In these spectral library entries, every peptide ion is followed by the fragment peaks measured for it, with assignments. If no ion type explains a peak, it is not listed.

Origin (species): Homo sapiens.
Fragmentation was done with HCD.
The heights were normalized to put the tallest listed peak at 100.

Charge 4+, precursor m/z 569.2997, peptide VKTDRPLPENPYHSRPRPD
102.055[15] <immonium E>
110.072[39] <immonium H>
136.075[10] <immonium Y>
228.170[5] <b2>
231.098[5] <y2>
312.166[10] <y5-NH3(2+)>
341.145[12] <PEN internal>
373.184[18] <TDR internal>
424.211[10] <y7-NH3(2+)>
484.251[19] <y4>
501.274[5] <KTDR internal>
514.262[5] <y8(2+)>
562.784[22] <y9(2+)>
563.287[22] <y9(2+) isotope>
583.321[15] <b5-NH3>
610.985[25] <y15(3+)>
611.315[35] <y15(3+) isotope>
619.805[33] <y10(2+)>
649.327[12] <y16(3+)>
683.008[100] <y17(3+)>
684.334[15] <y11(2+)>
710.350[16] <y6-NH3>
724.348[8] <y12-NH3(2+)>
725.703[40] <y18(3+)>
732.852[50] <y12(2+)>
809.412[11] <b14-NH3(2+)>
837.922[32] <y14(2+)>
847.411[12] <y7-NH3>
Probability: 99%

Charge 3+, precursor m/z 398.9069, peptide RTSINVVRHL
110.071[29] <immonium H>
112.087[7] <immonium R-NH3>
132.102[19] <y1>
251.152[4] <y2-H2O>
262.670[6] <y4(2+)>
269.162[13] <y2>
312.203[4] <y5(2+)>
317.193[11] <a3>
327.180[10] <b3-H2O>
345.188[100] <b3>
369.225[5] <y6(2+)>
393.233[26] <precursor-NH3(3+)>
408.234[5] <y3-NH3>
425.262[30] <y3>
430.277[31] <a4>
455.266[6] <b8-NH3(2+)>
458.272[71] <b4>
463.781[36] <b8(2+)>
523.801[9] <b9-NH3(2+)>
524.332[92] <y4>
532.308[21] <b9(2+)>
544.323[8] <a5>
572.315[79] <b5>
623.400[36] <y5>
643.391[7] <a6>
671.385[13] <b6>
720.412[5] <y6-NH3>
737.442[40] <y6>
Probability: 99%

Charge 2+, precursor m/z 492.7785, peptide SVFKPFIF
120.080[47] <immonium F>
159.112[100] <a2>
166.085[34] <y1>
187.107[18] <b2>
217.132[11] <PF-CO internal>
226.155[2] <KP internal>
245.127[37] <PF internal>
261.158[2] <y2-H2O>
276.169[12] <FK internal>
279.169[8] <y2>
334.174[3] <b3>
358.210[30] <PFI internal>
373.221[9] <FKP internal>
462.271[1] <b4>
486.305[13] <KPFI internal>
505.280[2] <y4-H2O>
520.290[7] <FKPF internal>
523.289[30] <y4>
559.325[2] <b5>
651.385[5] <y5>
678.397[3] <a6>
706.387[19] <b6>
791.474[2] <a7>
798.451[17] <y6>
819.475[6] <b7>
Probability: 99%

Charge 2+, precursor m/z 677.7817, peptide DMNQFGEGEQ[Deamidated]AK
101.072[10] <immonium Q>
102.056[12] <immonium E>
104.054[9] <immonium M>
120.082[8] <immonium F>
129.103[35] <y1-H2O>
130.087[12] <y1-NH3>
147.113[18] <y1>
201.124[12] <y2-NH3>
218.151[21] <y2>
219.080[57] <a2>
247.075[24] <b2>
329.183[9] <y3-H2O>
361.117[12] <b3>
533.258[25] <y5>
719.322[65] <y7>
866.396[100] <y8>
977.426[12] <y9-NH3>
994.454[10] <y9>
1108.494[14] <y10>
Probability: 99%

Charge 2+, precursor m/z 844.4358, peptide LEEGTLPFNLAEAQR
120.081[2] <immonium F>
175.119[5] <y1>
215.139[8] <a2>
243.134[11] <b2>
259.092[2] <EE internal>
270.108[4] <EGT-H2O internal>
288.119[4] <EGT internal>
303.177[1] <y2>
316.113[2] <EEG internal>
359.171[2] <PFN internal>
372.177[3] <b3>
374.214[6] <y3>
401.202[2] <EGTL internal>
502.250[3] <a5>
503.256[4] <y4>
512.236[8] <b5-H2O>
523.276[5] <y9(2+)>
530.245[4] <b5>
574.295[7] <y5>
579.813[1] <y10(2+)>
615.335[3] <a6>
625.320[5] <b6-H2O>
643.328[2] <b6>
687.380[4] <y6>
801.424[5] <y7>
948.489[5] <y8>
1028.517[3] <y9-NH3>
1045.542[100] <y9>
1158.628[12] <y10>
1259.679[4] <y11>
1316.696[6] <y12>
1445.740[5] <y13>
Probability: 99%

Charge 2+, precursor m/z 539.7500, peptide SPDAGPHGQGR
84.045[7] <immonium Q-NH3>
88.040[5] <immonium D>
101.072[16] <immonium Q>
110.072[23] <immonium H>
112.087[36] <immonium R-NH3>
157.097[40] <a2>
175.119[26] <y1>
185.093[32] <b2>
213.087[8] <PD internal>
232.140[7] <y2>
277.644[5] <y5(2+)>
282.108[18] <b3-H2O>
284.125[8] <PDA internal>
300.119[57] <b3>
326.171[16] <y6(2+)>
341.147[4] <PDAG internal>
343.163[5] <a4>
353.148[4] <b4-H2O>
354.681[28] <y7(2+)>
360.200[5] <y3>
371.156[26] <b4>
390.200[100] <y8(2+)>
410.167[4] <b5-H2O>
417.221[45] <y4>
428.180[22] <b5>
447.713[62] <y9(2+)>
487.236[5] <y10-H2O(2+)>
496.239[84] <y10(2+)>
530.749[57] <precursor-H2O(2+)>
554.281[6] <y5>
651.330[63] <y6>
662.289[7] <b7>
708.351[72] <y7>
779.393[33] <y8>
877.386[7] <y9-NH3>
894.415[39] <y9>
Probability: 90%